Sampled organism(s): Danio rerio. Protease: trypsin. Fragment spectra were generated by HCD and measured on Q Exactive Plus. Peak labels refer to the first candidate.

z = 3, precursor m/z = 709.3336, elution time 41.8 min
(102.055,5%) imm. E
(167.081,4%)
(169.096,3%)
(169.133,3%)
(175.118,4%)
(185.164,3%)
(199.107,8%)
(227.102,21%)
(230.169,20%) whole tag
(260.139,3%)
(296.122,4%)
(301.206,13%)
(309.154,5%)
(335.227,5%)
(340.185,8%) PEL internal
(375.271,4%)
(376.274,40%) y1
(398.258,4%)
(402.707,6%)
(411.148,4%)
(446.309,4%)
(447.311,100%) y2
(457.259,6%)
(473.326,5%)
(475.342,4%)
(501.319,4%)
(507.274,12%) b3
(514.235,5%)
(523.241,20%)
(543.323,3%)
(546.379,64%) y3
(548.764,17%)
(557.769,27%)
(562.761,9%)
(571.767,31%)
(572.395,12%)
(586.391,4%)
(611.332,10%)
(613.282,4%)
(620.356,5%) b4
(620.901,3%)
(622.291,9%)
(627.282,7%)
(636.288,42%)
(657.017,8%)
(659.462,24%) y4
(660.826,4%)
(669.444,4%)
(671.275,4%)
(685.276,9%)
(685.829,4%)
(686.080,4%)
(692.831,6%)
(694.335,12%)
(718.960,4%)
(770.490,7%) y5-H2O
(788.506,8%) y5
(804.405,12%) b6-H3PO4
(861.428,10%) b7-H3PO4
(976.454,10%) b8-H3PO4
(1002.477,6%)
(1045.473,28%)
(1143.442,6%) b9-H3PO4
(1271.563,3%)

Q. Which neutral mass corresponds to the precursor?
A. 2124.979 Da, which is the difference m/z − 1.00728 multiplied by 3.

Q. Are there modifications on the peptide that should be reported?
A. Yes, the peptide carries a TMT 6/10/11-plex tag on the N-terminus, phosphorylation on S5, phosphorylation on S9 and a TMT 6/10/11-plex tag on K15.

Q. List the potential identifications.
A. (+229.16)-GGYLS(+79.97)DGDS(+79.97)PELVAK(+229.16) (99%)

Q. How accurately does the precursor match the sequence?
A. Calc. m/z 709.3335, error +0.1 ppm.